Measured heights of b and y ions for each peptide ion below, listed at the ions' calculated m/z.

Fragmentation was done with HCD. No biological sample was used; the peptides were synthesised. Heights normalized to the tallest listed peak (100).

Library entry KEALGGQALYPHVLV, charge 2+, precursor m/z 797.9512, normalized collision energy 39
118.086;9 y1
231.170;11 y2
258.145;30 b2
329.182;30 b3
342.687;7 b7^2
378.206;41 b8^2
420.753;7 y7^2
434.748;9 b9^2
442.266;17 b4
467.298;22 y4
499.287;6 b5
556.309;7 b6
564.350;41 y5
633.336;28 b12^2
684.367;24 b7
727.414;17 y6
755.405;63 b8
840.498;13 y7
868.489;81 b9
1031.552;100 b10
1128.605;11 b11
1153.636;6 y11

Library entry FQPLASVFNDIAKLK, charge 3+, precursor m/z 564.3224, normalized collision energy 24
276.134;21 b2
603.348;3 y11^2
659.890;2 y12^2
708.417;100 y13^2
801.483;2 y7
948.551;2 y8
1134.652;1 y10
1205.689;2 y11

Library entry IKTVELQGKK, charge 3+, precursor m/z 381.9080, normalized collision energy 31
147.113;91 y1
242.186;33 b2
275.208;22 y2
286.176;7 b5^2
287.190;10 y5^2
332.229;68 y3
343.234;8 b3
401.245;19 y7^2
451.769;39 y8^2
460.288;48 y4
515.816;82 y9^2
571.345;27 b5
573.372;44 y5
702.414;100 y6
801.483;33 y7
902.531;28 y8

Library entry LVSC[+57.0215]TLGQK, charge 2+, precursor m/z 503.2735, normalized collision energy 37
147.113;15 y1
213.160;35 b2
275.171;11 y2
300.192;3 b3
332.193;70 y3
353.681;2 y6^2
445.277;32 y4
546.325;31 y5
706.355;15 y6
793.387;100 y7
892.456;14 y8

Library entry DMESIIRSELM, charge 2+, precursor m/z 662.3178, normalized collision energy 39
150.058;57 y1
247.075;80 b2
263.142;26 y2
376.117;26 b3
463.149;13 b4
576.233;3 b5
635.318;44 y5
689.317;1 b6
748.402;83 y6
845.419;11 b7
861.486;35 y7
932.451;5 b8
948.518;100 y8
1061.493;43 b9
1077.561;58 y9
1174.577;6 b10